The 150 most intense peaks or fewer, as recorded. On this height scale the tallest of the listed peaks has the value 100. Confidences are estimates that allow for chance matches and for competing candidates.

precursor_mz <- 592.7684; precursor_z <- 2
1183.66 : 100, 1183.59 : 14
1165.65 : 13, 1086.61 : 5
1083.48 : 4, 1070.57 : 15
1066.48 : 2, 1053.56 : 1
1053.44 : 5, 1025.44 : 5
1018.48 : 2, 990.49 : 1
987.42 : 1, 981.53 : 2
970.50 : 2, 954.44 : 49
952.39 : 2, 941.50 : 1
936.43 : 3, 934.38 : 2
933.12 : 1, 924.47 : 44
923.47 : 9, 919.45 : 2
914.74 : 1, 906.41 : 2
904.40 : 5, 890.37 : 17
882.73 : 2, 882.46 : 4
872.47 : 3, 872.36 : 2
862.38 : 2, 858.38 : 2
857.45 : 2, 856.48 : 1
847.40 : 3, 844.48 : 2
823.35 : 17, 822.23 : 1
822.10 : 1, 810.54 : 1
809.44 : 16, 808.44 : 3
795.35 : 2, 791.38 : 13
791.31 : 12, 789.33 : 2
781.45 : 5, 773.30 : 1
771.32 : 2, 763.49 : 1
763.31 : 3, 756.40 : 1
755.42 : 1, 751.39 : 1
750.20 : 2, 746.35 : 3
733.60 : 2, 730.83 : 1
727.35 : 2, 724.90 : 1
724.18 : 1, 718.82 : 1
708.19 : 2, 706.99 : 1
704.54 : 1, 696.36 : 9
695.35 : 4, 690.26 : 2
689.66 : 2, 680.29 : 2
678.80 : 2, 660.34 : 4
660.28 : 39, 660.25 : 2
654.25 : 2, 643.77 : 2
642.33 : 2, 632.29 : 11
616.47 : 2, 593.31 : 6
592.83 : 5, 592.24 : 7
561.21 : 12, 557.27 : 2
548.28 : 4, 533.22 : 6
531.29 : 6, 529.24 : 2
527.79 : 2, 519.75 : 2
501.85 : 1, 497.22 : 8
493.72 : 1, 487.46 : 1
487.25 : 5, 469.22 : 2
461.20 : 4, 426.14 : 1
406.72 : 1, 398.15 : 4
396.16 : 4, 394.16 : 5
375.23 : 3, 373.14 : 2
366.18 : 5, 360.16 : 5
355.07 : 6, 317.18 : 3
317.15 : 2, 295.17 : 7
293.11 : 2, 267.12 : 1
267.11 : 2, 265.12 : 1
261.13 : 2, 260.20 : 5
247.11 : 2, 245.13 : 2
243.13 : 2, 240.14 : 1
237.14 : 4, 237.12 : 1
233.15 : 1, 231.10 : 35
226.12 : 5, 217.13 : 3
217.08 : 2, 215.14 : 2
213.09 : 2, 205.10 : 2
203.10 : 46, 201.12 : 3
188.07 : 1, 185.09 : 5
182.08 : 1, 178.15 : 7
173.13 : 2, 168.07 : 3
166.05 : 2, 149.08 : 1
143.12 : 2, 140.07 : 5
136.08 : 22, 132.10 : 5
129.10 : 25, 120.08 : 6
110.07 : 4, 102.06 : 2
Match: TEYMEHVYL (99%)
Calculated mass: 1183.5220 Da; Explained intensity: 34%; From protein: Oxysterol-binding protein-related protein 2 (OSBPL2, Q9H1P3); Taxon: Homo sapiens; Observed mass: 1183.522 Da; Order not fixed by the main ion series: none
Interpreted peaks: 102.06 = E immonium | 110.07 = H immonium | 132.10 = y1+ | 136.08 = Y immonium | 203.10 = a2+ | 213.09 = b2-H2O+ | 231.10 = b2+ | 295.17 = y2+ | 366.18 = int. EHV | 394.16 = b3+ | 396.16 = b6++ | 398.15 = int. MEH | 497.22 = int. MEHV | 529.24 = int. EHVY | 531.29 = y4+ | 561.21 = int. YMEH | 642.33 = y5-H2O+ | 654.25 = b5+ | 660.34 = y5+ | 763.31 = a6+ | 773.30 = b6-H2O+ | 791.31 = b6+ | 791.38 = y6+ | 862.38 = a7+ | 872.36 = b7-H2O+ | 890.37 = b7+ | 936.43 = y7-H2O+ | 954.44 = y7+ | 1025.44 = a8+ | 1053.44 = b8+ | 1083.48 = y8+
Probable second peptide in the scan: RVYEFLDKL/2 at m/z 591.83, with 260.20 = y2+ | 375.23 = y3+ | 548.28 = b4+ | 695.35 = b5+ | 808.44 = b6+ | 923.47 = b7+

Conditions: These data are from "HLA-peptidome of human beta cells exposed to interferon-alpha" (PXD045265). The sample was prepared from Homo sapiens. Recorded for this sample: strain: ECN90 beta-cell line; material: pancreatic beta cells; treatment: interferon-alpha; fraction: odd HPLC fractions pool. The analysis was done without digesting the sample with a protease. The measurements were made on Q Exactive HF.